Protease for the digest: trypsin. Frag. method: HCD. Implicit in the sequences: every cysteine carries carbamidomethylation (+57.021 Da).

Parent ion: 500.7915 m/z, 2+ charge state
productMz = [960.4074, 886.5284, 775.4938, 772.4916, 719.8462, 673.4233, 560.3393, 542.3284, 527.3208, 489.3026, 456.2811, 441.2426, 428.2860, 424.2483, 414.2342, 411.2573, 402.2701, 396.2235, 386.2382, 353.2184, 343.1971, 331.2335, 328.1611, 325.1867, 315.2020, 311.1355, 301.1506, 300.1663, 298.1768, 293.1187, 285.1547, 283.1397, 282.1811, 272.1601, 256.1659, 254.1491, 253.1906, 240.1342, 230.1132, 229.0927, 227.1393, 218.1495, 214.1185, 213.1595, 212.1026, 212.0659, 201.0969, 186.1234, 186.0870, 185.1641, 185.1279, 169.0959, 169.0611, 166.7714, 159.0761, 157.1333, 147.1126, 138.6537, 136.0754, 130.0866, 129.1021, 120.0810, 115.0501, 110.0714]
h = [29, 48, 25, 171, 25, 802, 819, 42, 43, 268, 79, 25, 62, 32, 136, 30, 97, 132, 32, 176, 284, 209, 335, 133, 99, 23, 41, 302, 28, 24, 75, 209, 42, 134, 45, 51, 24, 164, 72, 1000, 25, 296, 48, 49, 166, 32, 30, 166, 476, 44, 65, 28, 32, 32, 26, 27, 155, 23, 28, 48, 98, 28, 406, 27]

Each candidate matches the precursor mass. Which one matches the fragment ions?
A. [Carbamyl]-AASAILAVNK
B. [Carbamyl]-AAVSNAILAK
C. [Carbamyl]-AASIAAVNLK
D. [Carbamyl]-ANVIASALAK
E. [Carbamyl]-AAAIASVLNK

D ([Carbamyl]-ANVIASALAK). Counting the matched b and y ions gives 4 for A, 8 for B, 4 for C, 13 for D and 6 for E.

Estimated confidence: confident
What each peak is: 147.1126 y1+ | 218.1495 y2+ | 331.2335 y3+ | 402.2701 y4+ | 489.3026 y5+ | 560.3393 y6+ | 673.4233 y7+ | 772.4916 y8+ | 886.5284 y9+ | 115.0501 b1+ | 229.0927 b2+ | 328.1611 b3+ | 441.2426 b4+ | 129.1021 y1-H2O+ | 130.0866 y1-NH3+ | 542.3284 y6-H2O+ | 272.1601 y6-NH3++ | 212.0659 b2-NH3+ | 311.1355 b3-NH3+ | 201.0969 a2+ | 300.1663 a3+ | 157.1333 internal IA-CO | 159.0761 internal AS | 185.1279 internal IA | 185.1641 internal VI-CO | 186.1234 internal NV-CO | 212.1026 internal ASA-H2O | 213.1595 internal VI | 214.1185 internal NV | 230.1132 internal ASA | 256.1659 internal ALA | 343.1971 internal IASA